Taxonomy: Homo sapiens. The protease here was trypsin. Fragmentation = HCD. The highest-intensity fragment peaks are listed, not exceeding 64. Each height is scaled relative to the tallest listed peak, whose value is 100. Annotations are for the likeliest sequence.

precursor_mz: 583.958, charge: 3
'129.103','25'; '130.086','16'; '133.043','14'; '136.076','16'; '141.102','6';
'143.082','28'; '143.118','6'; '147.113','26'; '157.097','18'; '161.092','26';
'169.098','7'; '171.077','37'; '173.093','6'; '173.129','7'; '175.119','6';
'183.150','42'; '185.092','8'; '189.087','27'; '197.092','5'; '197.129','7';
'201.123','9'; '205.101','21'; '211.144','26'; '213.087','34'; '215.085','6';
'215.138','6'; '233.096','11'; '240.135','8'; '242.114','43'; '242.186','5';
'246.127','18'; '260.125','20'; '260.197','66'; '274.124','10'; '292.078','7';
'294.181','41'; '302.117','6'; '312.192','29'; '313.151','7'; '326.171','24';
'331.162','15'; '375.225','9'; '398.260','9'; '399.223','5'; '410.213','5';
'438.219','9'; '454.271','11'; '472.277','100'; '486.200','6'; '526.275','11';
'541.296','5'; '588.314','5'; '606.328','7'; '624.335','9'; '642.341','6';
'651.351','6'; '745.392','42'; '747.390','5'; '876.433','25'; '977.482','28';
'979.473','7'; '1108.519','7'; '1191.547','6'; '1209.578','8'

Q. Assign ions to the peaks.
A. 147.11 y_1, 260.20 y_2, 375.23 y_3, 472.28 y_4, 745.39 y_6, 876.43 y_7, 977.48 y_8, 1108.52 y_9, 1209.58 y_10, 189.09 b_2, 260.13 b_3, 331.16 b_4, 541.30 b_6, 642.34 b_7, 129.10 y_1-H2O, 130.09 y_1-NH3, 242.19 y_2-H2O, 454.27 y_4-H2O, 1191.55 y_10-H2O, 171.08 b_2-H2O, 242.11 b_3-H2O, 313.15 b_4-H2O, 624.34 b_7-H2O, 161.09 a_2, 141.10 int. AP-CO, 143.08 int. AA, 169.10 int. AP, 173.09 int. TA, 183.15 int. PL-CO, 185.09 int. PD-CO, 197.13 int. LT-H2O, 205.10 int. TM-CO, 211.14 int. PL, 213.09 int. PD, 215.09 int. TM-H2O, 215.14 int. LT, 233.10 int. TM, 240.14 int. AAP, 246.13 int. C[+57.0215]L-CO, 274.12 int. C[+57.0215]L, 292.08 int. MC[+57.0215], 294.18 int. PLT-H2O, 312.19 int. PLT, 326.17 int. LPD, 486.20 int. C[+57.0215]LPD, 133.04 Imm-C(cam)

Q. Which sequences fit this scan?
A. STAAPLTMTMC[+57.0215]LPDLK (confident, 99%)